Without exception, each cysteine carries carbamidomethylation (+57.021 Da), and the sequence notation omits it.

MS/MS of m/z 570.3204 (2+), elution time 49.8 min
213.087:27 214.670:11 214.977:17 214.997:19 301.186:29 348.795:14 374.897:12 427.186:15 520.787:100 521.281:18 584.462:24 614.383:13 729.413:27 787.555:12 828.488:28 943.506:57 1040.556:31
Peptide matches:
1) VPDVDIK[Lactyl]GPK (70%)
Measured neutral mass: 1138.626 Da
Peak assignments: PD internal at 213.087, y3 at 301.186, y9++ at 520.787, y5 at 614.383, y6 at 729.413, y7 at 828.488, y8 at 943.506, y9 at 1040.556

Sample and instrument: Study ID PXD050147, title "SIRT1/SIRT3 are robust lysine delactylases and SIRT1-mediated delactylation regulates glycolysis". The sample was sourced from Homo sapiens. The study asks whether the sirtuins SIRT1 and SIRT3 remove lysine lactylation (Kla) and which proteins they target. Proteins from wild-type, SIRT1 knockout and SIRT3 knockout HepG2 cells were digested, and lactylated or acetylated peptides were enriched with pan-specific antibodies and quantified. Sample conditions: strain: HepG2; material: cells; health: hepatoblastoma; genotype: SIRT1 knockout; extract: lysine lactylation peptide enrichment (pan anti-Kla). Digestion of the proteins employed trypsin. The fragmentation method was HCD, and the measurements were made on Q Exactive HF.